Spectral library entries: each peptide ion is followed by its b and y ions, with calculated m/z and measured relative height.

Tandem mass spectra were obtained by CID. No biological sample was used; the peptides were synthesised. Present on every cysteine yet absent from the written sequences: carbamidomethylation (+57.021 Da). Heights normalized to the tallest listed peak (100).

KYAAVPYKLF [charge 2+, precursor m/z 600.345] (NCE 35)
267.158 1 b5++
279.170 17 y2
292.166 8 b2
315.684 1 b6++
334.194 1 y5++
363.203 4 b3
397.216 1 b7++
407.265 7 y3
419.247 1 y7++
434.240 10 b4
461.263 2 b8++
517.805 100 b9++
533.308 92 b5
536.297 1 y9++
570.329 2 y4
630.361 3 b6
667.381 91 y5
766.450 15 y6
793.424 19 b7
837.487 8 y7
908.524 19 y8
921.519 39 b8
1034.603 4 b9
1071.587 31 y9

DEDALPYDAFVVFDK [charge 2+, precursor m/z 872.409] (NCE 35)
245.077 1 b2
262.140 1 y2
360.104 6 b3
409.208 2 y3
413.229 1 y7++
431.141 9 b4
470.742 1 y8++
508.277 3 y4
544.225 21 b5
552.274 1 y9++
600.800 2 y10++
607.345 1 y5
641.278 1 b6
657.342 2 y11++
750.374 1 y13++
754.413 1 y6
804.341 1 b7
825.451 1 y7
919.368 1 b8
940.477 1 y8
990.405 1 b9
1103.541 1 y9
1137.474 1 b10
1200.594 100 y10
1236.542 2 b11
1313.678 6 y11
1335.610 4 b12
1384.715 1 y12
1482.679 1 b13
1499.742 1 y13
1597.706 1 b14

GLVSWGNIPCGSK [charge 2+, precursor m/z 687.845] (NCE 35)
234.145 1 y2
270.181 3 b3
291.166 2 y3
331.171 1 y6++
357.213 3 b4
451.197 2 y4
509.742 2 y9++
543.293 5 b5
548.250 100 y5
553.258 6 y10++
600.314 2 b6
602.793 13 y11++
659.335 2 y12++
661.334 8 y6
714.357 2 b7
775.377 9 y7
827.441 34 b8
832.398 39 y8
924.494 1 b9
1018.477 12 y9
1084.524 2 b10
1105.510 17 y10
1141.546 1 b11
1204.578 1 y11
1228.578 2 b12

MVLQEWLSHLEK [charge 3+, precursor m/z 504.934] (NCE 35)
147.113 1 y1
195.123 1 y3++
231.116 14 b2
263.653 1 y4++
276.155 1 y2
307.169 1 y5++
344.200 2 b3
363.711 1 y6++
389.239 1 y3
456.751 2 y7++
472.259 1 b4
521.272 2 y8++
526.298 1 y4
562.781 1 b9++
585.301 7 y9++
601.301 1 b5
613.330 6 y5
619.324 1 b10++
641.843 100 y10++
683.845 1 b11++
691.377 52 y11++
726.414 2 y6
787.381 1 b6
900.465 1 b7
912.494 1 y7
987.497 1 b8
1041.536 2 y8
1124.556 1 b9
1169.595 1 y9
1237.640 1 b10

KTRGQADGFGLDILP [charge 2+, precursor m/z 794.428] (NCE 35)
229.155 1 y2
230.150 1 b2
342.239 1 y3
379.201 1 b7++
386.251 1 b3
443.272 1 b4
457.266 1 y4
509.757 1 b10++
566.299 3 b11++
570.350 1 y5
571.331 1 b5
623.812 8 b12++
627.371 1 y6
642.368 2 b6
680.354 15 b13++
730.381 3 y14++
736.896 100 b14++
757.395 9 b7
774.440 3 y7
814.417 1 b8
831.461 2 y8
946.488 1 y9
961.485 3 b9
1017.525 1 y10
1018.506 1 b10
1131.591 2 b11
1145.584 1 y11
1202.605 1 y12
1246.617 2 b12
1358.706 1 y13
1359.702 2 b13
1459.754 1 y14
1472.786 1 b14

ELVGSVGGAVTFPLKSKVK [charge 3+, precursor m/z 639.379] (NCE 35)
243.134 3 b2
246.181 1 y2
295.205 1 y5++
342.202 2 b3
351.747 1 y6++
374.276 1 y3
399.224 1 b4
400.274 1 y7++
461.308 1 y4
473.808 2 y8++
486.256 1 b5
524.332 2 y9++
573.866 3 y10++
585.324 2 b6
589.403 1 y5
609.384 2 y11++
642.346 1 b7
666.406 100 y13++
699.367 1 b8
702.487 1 y6
715.940 44 y14++
728.414 1 b15++
759.456 22 y15++
770.404 1 b9
771.930 1 b16++
787.967 100 y16++
799.540 1 y7
837.501 50 y17++
869.473 1 b10
885.512 1 b18++
894.043 1 y18++
946.608 1 y8
970.520 1 b11
1047.656 1 y9
1117.589 1 b12
1274.783 1 y12

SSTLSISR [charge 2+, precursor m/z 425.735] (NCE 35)
175.071 26 b2
175.119 26 y1
262.151 23 y2
276.119 9 b3
288.179 1 y5++
338.703 27 y6++
375.235 33 y3
382.219 3 y7++
389.203 32 b4
462.267 100 y4
476.235 14 b5
575.351 42 y5
589.319 8 b6
676.351 73 b7
676.399 73 y6
763.431 1 y7

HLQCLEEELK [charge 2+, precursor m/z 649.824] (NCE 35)
251.150 56 b2
260.197 24 y2
324.166 1 y5++
326.665 1 b5++
379.209 6 b3
389.239 24 y3
391.187 16 b6++
455.708 1 b7++
518.282 21 y4
520.229 3 b8++
524.753 1 y8++
539.240 5 b4
576.771 1 b9++
581.295 7 y9++
652.324 1 b5
760.409 10 y6
781.366 30 b6
910.409 21 b7
920.439 38 y7
1039.451 68 b8
1048.498 100 y8
1152.535 25 b9
1161.582 30 y9

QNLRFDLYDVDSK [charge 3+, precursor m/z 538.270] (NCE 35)
175.090 3 y3++
234.145 70 y2
243.109 6 b2
256.651 1 b4++
282.137 2 y5++
330.185 6 b5++
349.172 8 y3
356.193 3 b3
363.669 44 y6++
387.698 9 b6++
420.211 16 y7++
444.240 22 b7++
448.240 37 y4
477.724 3 y8++
512.294 5 b4
525.772 27 b8++
551.259 4 y9++
563.267 93 y5
583.285 18 b9++
629.309 13 y10++
632.820 7 b10++
659.362 4 b5
685.851 23 y11++
690.333 62 b11++
726.330 100 y6
733.849 3 b12++
742.873 18 y12++
774.389 6 b6
839.415 20 y7
887.473 7 b7
954.441 2 y8
1050.537 2 b8
1101.510 3 y9
1165.564 1 b9
1264.632 1 b10

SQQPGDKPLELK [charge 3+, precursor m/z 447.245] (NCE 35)
130.602 1 y2++
147.113 2 y1
195.123 1 y3++
216.098 38 b2
251.665 1 y4++
260.197 33 y2
300.192 5 y5++
344.156 15 b3
364.239 5 y6++
371.180 1 b7++
389.239 1 y3
419.706 1 b8++
421.753 2 y7++
450.263 1 y8++
476.248 1 b9++
498.790 67 y9++
502.324 1 y4
540.770 11 b10++
562.819 100 y10++
597.312 2 b11++
599.376 10 y5
613.258 6 b6
626.848 5 y11++
727.471 2 y6
741.353 1 b7
838.405 1 b8
842.498 1 y7
899.520 1 y8
951.489 1 b9
996.572 1 y9
1080.532 1 b10

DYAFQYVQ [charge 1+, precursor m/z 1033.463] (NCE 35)
350.135 2 b3
409.208 1 y3
497.203 2 b4
537.267 4 y4
625.262 6 b5
684.335 6 y5
755.372 3 y6
788.325 32 b6
887.393 100 b7
918.436 3 y7